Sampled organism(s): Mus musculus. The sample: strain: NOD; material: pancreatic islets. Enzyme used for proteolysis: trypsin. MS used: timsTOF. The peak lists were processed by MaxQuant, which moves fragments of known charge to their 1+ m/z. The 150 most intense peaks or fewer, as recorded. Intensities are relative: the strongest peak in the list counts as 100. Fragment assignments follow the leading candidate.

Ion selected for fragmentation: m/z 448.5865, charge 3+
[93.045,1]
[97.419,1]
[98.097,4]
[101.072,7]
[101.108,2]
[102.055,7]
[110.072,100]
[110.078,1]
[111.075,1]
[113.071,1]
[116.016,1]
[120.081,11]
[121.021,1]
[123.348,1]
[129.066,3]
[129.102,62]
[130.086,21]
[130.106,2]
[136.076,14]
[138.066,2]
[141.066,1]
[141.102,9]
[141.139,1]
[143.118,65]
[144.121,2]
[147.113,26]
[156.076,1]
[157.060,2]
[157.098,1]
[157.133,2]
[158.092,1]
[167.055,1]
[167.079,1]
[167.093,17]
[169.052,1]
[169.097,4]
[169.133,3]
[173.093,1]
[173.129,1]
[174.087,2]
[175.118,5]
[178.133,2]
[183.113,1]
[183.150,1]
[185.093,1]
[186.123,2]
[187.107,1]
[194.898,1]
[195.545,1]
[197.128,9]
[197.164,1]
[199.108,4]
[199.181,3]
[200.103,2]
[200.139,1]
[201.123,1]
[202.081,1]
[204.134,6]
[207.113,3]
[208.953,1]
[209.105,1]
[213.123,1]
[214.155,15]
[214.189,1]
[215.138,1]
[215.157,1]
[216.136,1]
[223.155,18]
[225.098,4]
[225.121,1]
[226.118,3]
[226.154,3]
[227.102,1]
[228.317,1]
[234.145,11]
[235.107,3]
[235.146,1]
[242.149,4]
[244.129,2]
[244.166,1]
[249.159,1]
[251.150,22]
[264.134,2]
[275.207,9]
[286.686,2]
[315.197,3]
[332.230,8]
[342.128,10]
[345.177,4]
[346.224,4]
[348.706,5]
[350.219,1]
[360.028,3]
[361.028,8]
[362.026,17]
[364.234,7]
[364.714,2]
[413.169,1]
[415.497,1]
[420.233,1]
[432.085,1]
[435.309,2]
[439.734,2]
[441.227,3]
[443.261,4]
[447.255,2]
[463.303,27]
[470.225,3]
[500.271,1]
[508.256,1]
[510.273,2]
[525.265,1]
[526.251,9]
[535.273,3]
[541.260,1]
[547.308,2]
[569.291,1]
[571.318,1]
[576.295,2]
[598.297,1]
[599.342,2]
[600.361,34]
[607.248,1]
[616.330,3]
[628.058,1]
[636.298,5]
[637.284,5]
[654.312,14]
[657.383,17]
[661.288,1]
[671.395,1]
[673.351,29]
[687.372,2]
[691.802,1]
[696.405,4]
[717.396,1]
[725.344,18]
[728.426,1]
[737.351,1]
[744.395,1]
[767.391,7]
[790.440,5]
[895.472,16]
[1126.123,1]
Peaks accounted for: H immonium = 110.072, y1-H2O = 129.102, b5 = 600.361, y5 = 673.351, b4 = 463.303, y1 = 147.113, b2 = 251.150, y1-NH3 = 130.086, a2 = 223.155, y2 = 275.207, E immonium = 102.055, b3 = 364.234, b3-H2O = 346.224, y7++ = 441.227, b9++ = 535.273, y4 = 576.295, K immonium = 101.108, a4 = 435.309, y1-H2O 13C = 130.106, y9++ = 547.308, y6 = 744.395, b6 = 671.395, int. LVH = 350.219, H immonium 13C = 111.075
Possible peptides:
1) HLLVHAPED(cam)KK: 0.30
2) HLLVHAPE(cam)DKK: 0.30
3) HLLVHAPEDK(cam)K: 0.10
Neutral mass: 1342.738 Da